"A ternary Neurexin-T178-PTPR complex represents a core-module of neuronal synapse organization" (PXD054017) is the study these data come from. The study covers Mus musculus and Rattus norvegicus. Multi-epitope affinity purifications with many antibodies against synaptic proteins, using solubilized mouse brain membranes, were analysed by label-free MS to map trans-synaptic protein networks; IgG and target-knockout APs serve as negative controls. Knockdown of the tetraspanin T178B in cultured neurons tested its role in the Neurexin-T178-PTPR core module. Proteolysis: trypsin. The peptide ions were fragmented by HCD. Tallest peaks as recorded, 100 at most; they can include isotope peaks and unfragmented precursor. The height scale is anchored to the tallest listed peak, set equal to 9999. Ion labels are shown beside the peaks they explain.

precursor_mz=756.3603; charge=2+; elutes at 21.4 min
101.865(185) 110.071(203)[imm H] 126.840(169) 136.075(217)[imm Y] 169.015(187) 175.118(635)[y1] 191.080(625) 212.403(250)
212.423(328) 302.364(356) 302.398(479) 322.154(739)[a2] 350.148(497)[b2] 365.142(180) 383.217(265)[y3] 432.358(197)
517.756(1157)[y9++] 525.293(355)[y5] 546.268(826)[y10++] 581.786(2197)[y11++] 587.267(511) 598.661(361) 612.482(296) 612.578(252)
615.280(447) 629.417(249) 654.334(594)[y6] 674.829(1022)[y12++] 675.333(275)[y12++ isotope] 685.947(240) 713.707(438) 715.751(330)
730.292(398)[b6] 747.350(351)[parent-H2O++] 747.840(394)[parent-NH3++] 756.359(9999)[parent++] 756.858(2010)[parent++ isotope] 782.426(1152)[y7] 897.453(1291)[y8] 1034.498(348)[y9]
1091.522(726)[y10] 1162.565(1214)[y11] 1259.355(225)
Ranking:
1) YWAGHDKEAAAHR, near certain
Mods: none; Elemental formula: C67H94N22O19; Monoisotopic mass: 1510.7066 Da; Intensity explained: 81%; Backbone bonds with an ion: 10 of 12; Precursor neutral mass: 1510.706 Da